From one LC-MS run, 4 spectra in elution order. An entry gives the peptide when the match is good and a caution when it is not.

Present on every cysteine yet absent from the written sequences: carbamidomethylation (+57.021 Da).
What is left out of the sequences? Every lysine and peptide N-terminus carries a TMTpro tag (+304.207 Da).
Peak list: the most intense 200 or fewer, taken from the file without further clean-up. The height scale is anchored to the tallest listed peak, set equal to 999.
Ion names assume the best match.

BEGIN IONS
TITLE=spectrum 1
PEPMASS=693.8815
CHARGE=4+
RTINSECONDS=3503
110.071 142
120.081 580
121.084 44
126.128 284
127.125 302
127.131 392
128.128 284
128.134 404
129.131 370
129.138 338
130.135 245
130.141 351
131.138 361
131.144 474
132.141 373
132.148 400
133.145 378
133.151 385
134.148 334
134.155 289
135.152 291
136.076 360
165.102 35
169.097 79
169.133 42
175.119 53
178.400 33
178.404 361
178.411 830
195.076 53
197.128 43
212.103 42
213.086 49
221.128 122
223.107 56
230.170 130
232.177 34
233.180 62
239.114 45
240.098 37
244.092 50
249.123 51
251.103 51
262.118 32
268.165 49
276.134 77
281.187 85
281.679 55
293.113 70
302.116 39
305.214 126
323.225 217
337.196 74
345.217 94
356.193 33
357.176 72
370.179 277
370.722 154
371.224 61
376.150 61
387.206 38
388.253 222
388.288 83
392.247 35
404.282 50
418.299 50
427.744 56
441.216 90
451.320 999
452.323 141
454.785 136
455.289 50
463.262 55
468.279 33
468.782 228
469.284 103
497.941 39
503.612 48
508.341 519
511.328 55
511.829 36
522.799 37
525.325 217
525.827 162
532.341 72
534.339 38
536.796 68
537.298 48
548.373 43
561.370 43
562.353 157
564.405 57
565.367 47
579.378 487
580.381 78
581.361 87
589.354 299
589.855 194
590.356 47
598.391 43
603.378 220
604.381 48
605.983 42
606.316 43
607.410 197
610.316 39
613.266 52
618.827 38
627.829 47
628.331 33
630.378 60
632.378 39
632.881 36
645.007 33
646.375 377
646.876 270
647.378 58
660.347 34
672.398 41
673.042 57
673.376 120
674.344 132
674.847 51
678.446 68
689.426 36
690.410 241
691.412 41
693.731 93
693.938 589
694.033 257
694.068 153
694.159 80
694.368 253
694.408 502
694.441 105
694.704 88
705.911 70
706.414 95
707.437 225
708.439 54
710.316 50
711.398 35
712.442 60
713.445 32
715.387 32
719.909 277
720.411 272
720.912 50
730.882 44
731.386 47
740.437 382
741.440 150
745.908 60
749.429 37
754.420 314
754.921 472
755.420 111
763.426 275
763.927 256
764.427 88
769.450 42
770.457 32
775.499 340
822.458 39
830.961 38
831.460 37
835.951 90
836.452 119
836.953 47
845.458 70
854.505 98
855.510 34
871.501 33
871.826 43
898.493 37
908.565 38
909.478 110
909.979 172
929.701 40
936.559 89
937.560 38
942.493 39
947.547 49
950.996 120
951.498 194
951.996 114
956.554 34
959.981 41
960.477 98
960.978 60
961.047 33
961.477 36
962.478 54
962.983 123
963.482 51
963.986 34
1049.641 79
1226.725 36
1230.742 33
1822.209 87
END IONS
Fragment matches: 451.320 -> y_1 +K; 579.378 -> y_2 +Q; 707.437 -> y_3 +Q; 854.505 -> y_4 +F; 532.341 -> b_2 +NL; 603.378 -> b_3 +A; 740.437 -> b_4 +H; 370.722 -> b_4^2; 936.559 -> b_6 +PV; 468.782 -> b_6^2; 1049.641 -> b_7 +I; 525.325 -> b_7^2; 589.354 -> b_8^2 +Q; 646.375 -> b_9^2 +N; 719.909 -> b_10^2 +F; 763.426 -> b_11^2 +S; 909.478 -> b_13^2 +YE; 561.370 -> y_2-H2O; 562.353 -> y_2-NH3; 281.679 -> y_2-NH3^2; 689.426 -> y_3-H2O; 690.410 -> y_3-NH3; 909.979 -> y_12-H2O^2; 711.398 -> b_10-NH3^2; 754.420 -> b_11-H2O^2; 835.951 -> b_12-H2O^2; 836.452 -> b_12-NH3^2; 950.996 -> b_14-H2O^2; 951.498 -> b_14-NH3^2; 712.442 -> a_4; 908.565 -> a_6; 169.133 -> PV-CO internal; 197.128 -> PV internal; 221.128 -> TF-CO internal; 223.107 -> SY-CO internal; 249.123 -> TF internal; 251.103 -> SY internal; 262.118 -> NF internal; 276.134 -> FQ internal; 293.113 -> YE internal; 356.193 -> IQN internal; 110.071 -> immonium H; 120.081 -> immonium F; 136.076 -> immonium Y; 305.214 -> whole tag; 126.128 -> reporter ion; 127.125 -> reporter ion; 127.131 -> reporter ion; 128.128 -> reporter ion; 128.134 -> reporter ion; 129.131 -> reporter ion; 129.138 -> reporter ion; 130.135 -> reporter ion; 130.141 -> reporter ion; 131.138 -> reporter ion; 131.144 -> reporter ion; 132.141 -> reporter ion; 132.148 -> reporter ion; 133.145 -> reporter ion; 133.151 -> reporter ion; 134.148 -> reporter ion; 134.155 -> reporter ion; 135.152 -> reporter ion; 121.084 -> immonium F 13C; 371.224 -> b_4^2 13C; 452.323 -> y_1 13C; 469.284 -> b_6^2 13C; 525.827 -> b_7^2 13C; 580.381 -> y_2 13C; 589.855 -> b_8^2 13C; 590.356 -> b_8^2 13C2; 604.381 -> b_3 13C; 646.876 -> b_9^2 13C; 647.378 -> b_9^2 13C2; 691.412 -> y_3-NH3 13C; 708.439 -> y_3 13C; 713.445 -> a_4 13C; 720.411 -> b_10^2 13C; 720.912 -> b_10^2 13C2; 741.440 -> b_4 13C; 754.921 -> b_11-H2O^2 13C; 755.420 -> b_11-H2O^2 13C2; 763.927 -> b_11^2 13C; 764.427 -> b_11^2 13C2; 836.953 -> b_12-NH3^2 13C; 855.510 -> y_4 13C; 937.560 -> b_6 13C; 951.996 -> b_14-NH3^2 13C
Best match: NLAHPVIQNFSYETFQQK 98%

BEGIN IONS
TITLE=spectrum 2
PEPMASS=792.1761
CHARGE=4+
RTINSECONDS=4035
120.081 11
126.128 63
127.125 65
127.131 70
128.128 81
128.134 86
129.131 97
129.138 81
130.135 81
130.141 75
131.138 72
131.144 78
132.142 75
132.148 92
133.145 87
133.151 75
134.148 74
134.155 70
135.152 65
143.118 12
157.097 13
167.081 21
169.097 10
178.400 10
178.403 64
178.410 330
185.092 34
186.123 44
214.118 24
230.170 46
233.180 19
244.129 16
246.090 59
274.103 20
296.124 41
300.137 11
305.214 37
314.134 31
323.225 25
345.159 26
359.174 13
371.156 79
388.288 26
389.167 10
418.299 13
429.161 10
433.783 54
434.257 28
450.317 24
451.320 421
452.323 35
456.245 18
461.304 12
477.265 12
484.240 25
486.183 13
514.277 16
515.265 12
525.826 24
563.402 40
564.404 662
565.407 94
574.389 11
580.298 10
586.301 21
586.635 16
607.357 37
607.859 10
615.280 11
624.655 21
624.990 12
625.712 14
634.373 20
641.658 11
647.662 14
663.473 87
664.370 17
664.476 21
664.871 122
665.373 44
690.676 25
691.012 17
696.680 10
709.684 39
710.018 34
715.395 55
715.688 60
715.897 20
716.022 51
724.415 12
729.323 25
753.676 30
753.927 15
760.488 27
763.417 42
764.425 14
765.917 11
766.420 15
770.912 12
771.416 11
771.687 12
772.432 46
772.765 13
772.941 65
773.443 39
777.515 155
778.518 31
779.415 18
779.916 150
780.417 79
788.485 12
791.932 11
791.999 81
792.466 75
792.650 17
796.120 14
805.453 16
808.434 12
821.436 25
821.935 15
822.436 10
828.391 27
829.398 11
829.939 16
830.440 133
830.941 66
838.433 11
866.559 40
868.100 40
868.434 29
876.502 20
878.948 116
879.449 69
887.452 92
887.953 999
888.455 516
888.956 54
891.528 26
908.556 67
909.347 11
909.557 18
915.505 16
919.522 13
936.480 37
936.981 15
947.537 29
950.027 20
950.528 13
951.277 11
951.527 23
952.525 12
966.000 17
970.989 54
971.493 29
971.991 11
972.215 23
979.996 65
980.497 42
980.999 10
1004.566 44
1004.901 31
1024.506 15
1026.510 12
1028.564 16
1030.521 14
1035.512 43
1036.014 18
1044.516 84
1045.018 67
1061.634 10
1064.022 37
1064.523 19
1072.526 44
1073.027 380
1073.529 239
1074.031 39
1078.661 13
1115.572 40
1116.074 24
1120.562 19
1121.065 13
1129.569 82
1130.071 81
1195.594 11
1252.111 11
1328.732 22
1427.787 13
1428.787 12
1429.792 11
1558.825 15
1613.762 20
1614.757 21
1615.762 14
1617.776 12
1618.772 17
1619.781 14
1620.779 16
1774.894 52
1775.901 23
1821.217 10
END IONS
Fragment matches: 451.320 -> y_1 +K; 564.404 -> y_2 +L; 663.473 -> y_3 +V; 777.515 -> y_4 +N; 908.556 -> y_5 +M; 1078.661 -> y_7 +GL; 434.257 -> b_1 +E; 866.559 -> b_2 +K; 433.783 -> b_2^2; 525.826 -> b_4^2 +PS; 607.357 -> b_5^2 +Y; 1328.732 -> b_6 +D; 664.871 -> b_6^2; 715.395 -> b_7^2 +T; 1558.825 -> b_8 +E; 779.916 -> b_8^2; 830.440 -> b_9^2 +T; 1774.894 -> b_10 +D; 887.953 -> b_10^2; 936.480 -> b_11^2 +P; 979.996 -> b_12^2 +S; 1044.516 -> b_13^2 +E; 1073.027 -> b_14^2 +G; 1129.569 -> b_15^2 +L; 1252.111 -> b_17^2 +MN; 760.488 -> y_4-NH3; 891.528 -> y_5-NH3; 1061.634 -> y_7-NH3; 770.912 -> b_8-H2O^2; 821.436 -> b_9-H2O^2; 878.948 -> b_10-H2O^2; 970.989 -> b_12-H2O^2; 1035.512 -> b_13-H2O^2; 1064.022 -> b_14-H2O^2; 1120.562 -> b_15-H2O^2; 157.097 -> PS-CO internal; 167.081 -> PS-H2O internal; 185.092 -> PS internal; 186.123 -> NV-CO internal; 214.118 -> NV internal; 246.090 -> MN internal; 274.103 -> SEG internal; 296.124 -> TDP-H2O internal; 314.134 -> TDP internal; 345.159 -> MNV internal; 359.174 -> LMN internal; 371.156 -> PSEG internal; 429.161 -> DPSE internal; 484.240 -> PSEGL internal; 615.280 -> PSEGLM internal; 305.214 -> whole tag; 126.128 -> reporter ion; 127.125 -> reporter ion; 127.131 -> reporter ion; 128.128 -> reporter ion; 128.134 -> reporter ion; 129.131 -> reporter ion; 129.138 -> reporter ion; 130.135 -> reporter ion; 130.141 -> reporter ion; 131.138 -> reporter ion; 131.144 -> reporter ion; 132.142 -> reporter ion; 132.148 -> reporter ion; 133.145 -> reporter ion; 133.151 -> reporter ion; 134.148 -> reporter ion; 134.155 -> reporter ion; 135.152 -> reporter ion; 452.323 -> y_1 13C; 565.407 -> y_2 13C; 607.859 -> b_5^2 13C; 664.476 -> y_3 13C; 665.373 -> b_6^2 13C; 715.897 -> b_7^2 13C; 771.416 -> b_8-H2O^2 13C; 778.518 -> y_4 13C; 780.417 -> b_8^2 13C; 821.935 -> b_9-H2O^2 13C; 822.436 -> b_9-H2O^2 13C2; 830.941 -> b_9^2 13C; 879.449 -> b_10-H2O^2 13C; 888.455 -> b_10^2 13C; 888.956 -> b_10^2 13C2; 909.557 -> y_5 13C; 936.981 -> b_11^2 13C; 971.493 -> b_12-H2O^2 13C; 971.991 -> b_12-H2O^2 13C2; 980.497 -> b_12^2 13C; 980.999 -> b_12^2 13C2; 1036.014 -> b_13-H2O^2 13C; 1045.018 -> b_13^2 13C; 1064.523 -> b_14-H2O^2 13C; 1073.529 -> b_14^2 13C; 1074.031 -> b_14^2 13C2; 1121.065 -> b_15-H2O^2 13C; 1130.071 -> b_15^2 13C; 1775.901 -> b_10 13C
Best match: EKPSYDTETDPSEGLMNVLK 99%

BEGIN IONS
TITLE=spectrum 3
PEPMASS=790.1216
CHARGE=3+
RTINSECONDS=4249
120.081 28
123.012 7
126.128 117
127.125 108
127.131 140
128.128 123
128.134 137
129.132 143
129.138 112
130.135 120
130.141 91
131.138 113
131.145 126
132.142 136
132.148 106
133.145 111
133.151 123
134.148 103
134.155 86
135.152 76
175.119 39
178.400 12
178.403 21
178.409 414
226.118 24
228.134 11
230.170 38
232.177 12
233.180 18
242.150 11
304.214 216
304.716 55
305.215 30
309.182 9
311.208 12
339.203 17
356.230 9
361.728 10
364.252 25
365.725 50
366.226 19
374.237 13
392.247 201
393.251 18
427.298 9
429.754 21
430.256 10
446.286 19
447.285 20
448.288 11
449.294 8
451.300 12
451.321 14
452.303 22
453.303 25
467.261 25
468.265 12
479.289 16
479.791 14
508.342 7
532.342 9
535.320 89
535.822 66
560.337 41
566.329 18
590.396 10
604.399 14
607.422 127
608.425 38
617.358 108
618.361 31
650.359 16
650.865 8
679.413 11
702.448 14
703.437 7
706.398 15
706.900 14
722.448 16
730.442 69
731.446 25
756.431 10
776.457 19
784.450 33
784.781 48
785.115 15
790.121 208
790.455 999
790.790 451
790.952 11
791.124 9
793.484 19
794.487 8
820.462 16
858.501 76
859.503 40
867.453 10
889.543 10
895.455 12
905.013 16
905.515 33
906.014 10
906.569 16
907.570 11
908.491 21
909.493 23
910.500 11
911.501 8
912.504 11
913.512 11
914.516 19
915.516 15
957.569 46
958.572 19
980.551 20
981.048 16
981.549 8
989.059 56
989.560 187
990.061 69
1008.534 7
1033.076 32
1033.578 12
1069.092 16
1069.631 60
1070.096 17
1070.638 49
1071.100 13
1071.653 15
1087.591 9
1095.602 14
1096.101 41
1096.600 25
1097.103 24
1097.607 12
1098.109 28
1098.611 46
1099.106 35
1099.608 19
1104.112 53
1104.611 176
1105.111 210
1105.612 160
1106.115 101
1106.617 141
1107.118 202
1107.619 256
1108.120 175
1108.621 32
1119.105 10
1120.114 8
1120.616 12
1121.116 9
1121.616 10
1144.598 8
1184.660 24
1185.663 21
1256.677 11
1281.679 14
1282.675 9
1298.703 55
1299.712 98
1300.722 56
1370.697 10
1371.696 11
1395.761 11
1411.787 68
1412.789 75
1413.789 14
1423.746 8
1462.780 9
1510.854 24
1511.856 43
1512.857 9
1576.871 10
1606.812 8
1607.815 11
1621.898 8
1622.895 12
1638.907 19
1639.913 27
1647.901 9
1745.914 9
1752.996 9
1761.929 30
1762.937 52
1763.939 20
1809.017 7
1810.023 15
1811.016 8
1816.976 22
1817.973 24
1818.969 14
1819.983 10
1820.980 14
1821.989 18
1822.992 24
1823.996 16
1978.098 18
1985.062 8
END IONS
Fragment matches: 175.119 -> y_1 +R; 1069.631 -> y_6; 535.320 -> y_6^2; 1184.660 -> y_7 +D; 1411.787 -> y_9 +NL; 706.398 -> y_9^2; 1638.907 -> y_11 +LN; 1809.017 -> y_13 +IG; 905.013 -> y_13^2; 989.059 -> y_15^2 +PA; 392.247 -> b_1 +S; 560.337 -> b_3 +PA; 730.442 -> b_5 +IG; 957.569 -> b_7 +LN; 1299.712 -> b_10 +NLD; 1621.898 -> y_11-NH3; 980.551 -> y_15-NH3^2; 364.252 -> a_1; 532.342 -> a_3; 702.448 -> a_5; 784.450 -> precursor-NH3^3; 790.121 -> precursor^3; 242.150 -> AIG internal; 339.203 -> PAIG internal; 566.329 -> PAIGLN internal; 305.215 -> whole tag; 126.128 -> reporter ion; 127.125 -> reporter ion; 127.131 -> reporter ion; 128.128 -> reporter ion; 128.134 -> reporter ion; 129.132 -> reporter ion; 129.138 -> reporter ion; 130.135 -> reporter ion; 130.141 -> reporter ion; 131.138 -> reporter ion; 131.145 -> reporter ion; 132.142 -> reporter ion; 132.148 -> reporter ion; 133.145 -> reporter ion; 133.151 -> reporter ion; 134.148 -> reporter ion; 134.155 -> reporter ion; 135.152 -> reporter ion; 393.251 -> b_1 13C; 535.822 -> y_6^2 13C; 706.900 -> y_9^2 13C; 731.446 -> b_5 13C; 784.781 -> precursor-NH3^3 13C; 785.115 -> precursor-NH3^3 13C2; 905.515 -> y_13^2 13C; 906.014 -> y_13^2 13C2; 958.572 -> b_7 13C; 981.048 -> y_15-NH3^2 13C; 981.549 -> y_15-NH3^2 13C2; 1070.638 -> y_6 13C; 1185.663 -> y_7 13C; 1300.722 -> b_10 13C; 1412.789 -> y_9 13C; 1413.789 -> y_9 13C2; 1622.895 -> y_11-NH3 13C; 1639.913 -> y_11 13C; 1810.023 -> y_13 13C; 1811.016 -> y_13 13C2
Best match: SPAIGLNNLDKAYVER 70%; else SPAIGLNLNDKAYVER 15%

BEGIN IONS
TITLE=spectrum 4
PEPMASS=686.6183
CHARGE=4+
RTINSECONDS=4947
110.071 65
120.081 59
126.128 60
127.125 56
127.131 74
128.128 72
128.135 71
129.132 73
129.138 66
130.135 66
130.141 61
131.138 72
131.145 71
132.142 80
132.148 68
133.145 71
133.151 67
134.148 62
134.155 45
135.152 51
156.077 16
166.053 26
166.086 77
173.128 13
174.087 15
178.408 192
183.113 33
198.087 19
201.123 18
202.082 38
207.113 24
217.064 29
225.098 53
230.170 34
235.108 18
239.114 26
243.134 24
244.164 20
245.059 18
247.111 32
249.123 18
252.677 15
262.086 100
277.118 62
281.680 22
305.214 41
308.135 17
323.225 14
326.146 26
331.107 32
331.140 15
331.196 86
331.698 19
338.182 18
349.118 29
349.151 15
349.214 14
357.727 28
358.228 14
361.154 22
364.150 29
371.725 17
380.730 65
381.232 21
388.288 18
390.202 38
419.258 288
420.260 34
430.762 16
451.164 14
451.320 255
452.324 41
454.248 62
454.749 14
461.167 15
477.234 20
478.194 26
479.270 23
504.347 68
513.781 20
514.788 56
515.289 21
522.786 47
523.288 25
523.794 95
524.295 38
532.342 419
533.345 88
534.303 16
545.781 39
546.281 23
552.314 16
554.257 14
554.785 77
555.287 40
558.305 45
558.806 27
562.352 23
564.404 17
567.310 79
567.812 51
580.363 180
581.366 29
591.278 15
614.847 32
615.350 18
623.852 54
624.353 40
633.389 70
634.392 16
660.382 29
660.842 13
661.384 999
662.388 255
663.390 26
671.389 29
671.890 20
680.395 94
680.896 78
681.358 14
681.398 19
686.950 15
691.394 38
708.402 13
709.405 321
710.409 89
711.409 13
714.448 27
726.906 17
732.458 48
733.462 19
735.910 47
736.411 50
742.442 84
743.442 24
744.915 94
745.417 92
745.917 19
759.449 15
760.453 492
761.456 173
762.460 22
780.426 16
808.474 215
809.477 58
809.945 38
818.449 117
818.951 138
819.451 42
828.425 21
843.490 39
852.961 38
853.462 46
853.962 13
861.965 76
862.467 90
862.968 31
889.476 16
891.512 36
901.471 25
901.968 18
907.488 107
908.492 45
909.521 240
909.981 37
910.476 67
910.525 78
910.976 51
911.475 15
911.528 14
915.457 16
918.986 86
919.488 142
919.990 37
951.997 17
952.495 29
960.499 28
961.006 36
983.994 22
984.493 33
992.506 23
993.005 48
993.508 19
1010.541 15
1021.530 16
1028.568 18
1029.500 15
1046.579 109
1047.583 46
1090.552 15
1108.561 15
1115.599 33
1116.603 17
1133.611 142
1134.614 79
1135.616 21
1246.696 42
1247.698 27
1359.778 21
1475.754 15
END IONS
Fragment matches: 451.320 -> y_1 +K; 580.363 -> y_2 +E; 709.405 -> y_3 +E; 808.474 -> y_4 +V; 909.521 -> y_5 +T; 1046.579 -> y_6 +H; 523.794 -> y_6^2; 1133.611 -> y_7 +S; 567.310 -> y_7^2; 1246.696 -> y_8 +L; 623.852 -> y_8^2; 1359.778 -> y_9 +L; 680.395 -> y_9^2; 744.915 -> y_10^2 +E; 818.449 -> y_11^2 +F; 861.965 -> y_12^2 +S; 918.986 -> y_13^2 +N; 992.506 -> y_14^2 +M[Oxidation]; 419.258 -> b_1 +N; 532.342 -> b_2 +I; 661.384 -> b_3 +E; 760.453 -> b_4 +V; 907.488 -> b_5 +M[Oxidation]; 1021.530 -> b_6 +N; 1108.561 -> b_7 +S; 562.352 -> y_2-H2O; 281.680 -> y_2-H2O^2; 691.394 -> y_3-H2O; 891.512 -> y_5-H2O; 1028.568 -> y_6-H2O; 514.788 -> y_6-H2O^2; 1115.599 -> y_7-H2O; 558.305 -> y_7-H2O^2; 614.847 -> y_8-H2O^2; 671.389 -> y_9-H2O^2; 735.910 -> y_10-H2O^2; 852.961 -> y_12-H2O^2; 909.981 -> y_13-H2O^2; 910.476 -> y_13-NH3^2; 960.499 -> y_14-CH4SO^2; 983.994 -> y_14-NH3^2; 742.442 -> b_4-H2O; 843.490 -> b_5-CH4SO; 889.476 -> b_5-H2O; 1090.552 -> b_7-H2O; 504.347 -> a_2; 633.389 -> a_3; 732.458 -> a_4; 173.128 -> LS-CO internal; 174.087 -> NS-CO internal; 183.113 -> LS-H2O internal; 201.123 -> LS internal; 202.082 -> NS internal; 207.113 -> SF-CO internal; 225.098 -> SH internal; 235.108 -> SF internal; 239.114 -> HT internal; 243.134 -> IE internal; 247.111 -> VM[Oxidation] internal; 249.123 -> FE-CO internal; 262.086 -> M[Oxidation]N internal; 277.118 -> FE internal; 308.135 -> SHT-H2O internal; 326.146 -> SHT internal; 331.107 -> M[Oxidation]NS-H2O internal; 331.140 -> NSF-H2O internal; 338.182 -> LSH internal; 349.118 -> M[Oxidation]NS internal; 349.151 -> NSF internal; 361.154 -> VM[Oxidation]N internal; 364.150 -> SFE internal; 390.202 -> FEL internal; 477.234 -> SFEL internal; 478.194 -> NSFE internal; 110.071 -> immonium H; 120.081 -> immonium F; 305.214 -> whole tag; 126.128 -> reporter ion; 127.125 -> reporter ion; 127.131 -> reporter ion; 128.128 -> reporter ion; 128.135 -> reporter ion; 129.132 -> reporter ion; 129.138 -> reporter ion; 130.135 -> reporter ion; 130.141 -> reporter ion; 131.138 -> reporter ion; 131.145 -> reporter ion; 132.142 -> reporter ion; 132.148 -> reporter ion; 133.145 -> reporter ion; 133.151 -> reporter ion; 134.148 -> reporter ion; 134.155 -> reporter ion; 135.152 -> reporter ion; 420.260 -> b_1 13C; 452.324 -> y_1 13C; 515.289 -> y_6-H2O^2 13C; 524.295 -> y_6^2 13C; 533.345 -> b_2 13C; 558.806 -> y_7-H2O^2 13C; 567.812 -> y_7^2 13C; 581.366 -> y_2 13C; 615.350 -> y_8-H2O^2 13C; 624.353 -> y_8^2 13C; 634.392 -> a_3 13C; 662.388 -> b_3 13C; 663.390 -> b_3 13C2; 671.890 -> y_9-H2O^2 13C; 680.896 -> y_9^2 13C; 681.398 -> y_9^2 13C2; 710.409 -> y_3 13C; 711.409 -> y_3 13C2; 733.462 -> a_4 13C; 736.411 -> y_10-H2O^2 13C; 743.442 -> b_4-H2O 13C; 745.417 -> y_10^2 13C; 745.917 -> y_10^2 13C2; 761.456 -> b_4 13C; 762.460 -> b_4 13C2; 809.477 -> y_4 13C; 818.951 -> y_11^2 13C; 819.451 -> y_11^2 13C2; 853.462 -> y_12-H2O^2 13C; 853.962 -> y_12-H2O^2 13C2; 862.467 -> y_12^2 13C; 862.968 -> y_12^2 13C2; 908.492 -> b_5 13C; 910.525 -> y_5 13C; 910.976 -> y_13-NH3^2 13C; 911.475 -> y_13-NH3^2 13C2; 911.528 -> y_5 13C2; 919.488 -> y_13^2 13C; 919.990 -> y_13^2 13C2; 961.006 -> y_14-CH4SO^2 13C; 984.493 -> y_14-NH3^2 13C; 993.005 -> y_14^2 13C; 993.508 -> y_14^2 13C2; 1047.583 -> y_6 13C; 1116.603 -> y_7-H2O 13C; 1134.614 -> y_7 13C; 1135.616 -> y_7 13C2; 1247.698 -> y_8 13C
Best match: NIEVM[Oxidation]NSFELLSHTVEEK 99%

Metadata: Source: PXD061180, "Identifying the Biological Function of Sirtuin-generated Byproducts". The sample was taken from Homo sapiens. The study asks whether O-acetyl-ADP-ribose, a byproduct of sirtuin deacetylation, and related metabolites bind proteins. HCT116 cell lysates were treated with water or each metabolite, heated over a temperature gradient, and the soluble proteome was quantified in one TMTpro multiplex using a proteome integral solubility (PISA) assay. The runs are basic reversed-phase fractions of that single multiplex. Experimental condition: strain: HCT116; material: cell lysate; extract: soluble fraction after 48-58 °C heat gradient; multiplexed treatments: water control, O-acetyl-ADP-ribose, ADP-ribose, nicotinamide, NAD, AMP (1 mM each). Digestion was done with trypsin. Fragmentation by HCD; spectra measured on Orbitrap Fusion Lumos.